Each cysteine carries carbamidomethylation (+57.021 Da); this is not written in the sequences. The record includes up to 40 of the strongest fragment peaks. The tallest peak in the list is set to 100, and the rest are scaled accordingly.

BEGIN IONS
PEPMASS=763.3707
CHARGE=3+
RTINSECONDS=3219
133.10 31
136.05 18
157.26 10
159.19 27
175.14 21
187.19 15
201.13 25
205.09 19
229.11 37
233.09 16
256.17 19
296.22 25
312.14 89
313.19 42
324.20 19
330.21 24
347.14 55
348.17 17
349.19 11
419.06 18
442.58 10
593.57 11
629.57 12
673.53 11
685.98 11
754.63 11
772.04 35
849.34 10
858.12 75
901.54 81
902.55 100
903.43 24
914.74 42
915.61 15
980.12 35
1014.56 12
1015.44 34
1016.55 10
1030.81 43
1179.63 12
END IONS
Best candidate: VETMLGDTAIAVHPDDERYR
Probability correct: 0.99
Modified residues: none | Bonds covered: 8 of 19 | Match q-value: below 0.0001 | Observed mass: 2287.090 Da | Order taken from the database: V1-E2, G6-D7, T8-A9, A11-Y19
Peak labels:
- 136.05: imm Y
- 175.14: y1
- 201.13: a2
- 229.11: b2
- 312.14: b3-H2O or y4++
- 330.21: b3
- 629.57: y10++
- 685.98: y11++
- 772.04: y13++
- 858.12: y15++
- 914.74: y16++
- 980.12: y17++
- 1030.81: y18++

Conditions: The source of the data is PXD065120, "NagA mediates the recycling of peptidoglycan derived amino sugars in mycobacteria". The specimen is from Mycolicibacterium smegmatis. Protease: trypsin. Spectra were acquired on Orbitrap Fusion. Fragments were measured at unit resolution, so match them within 0.5 m/z.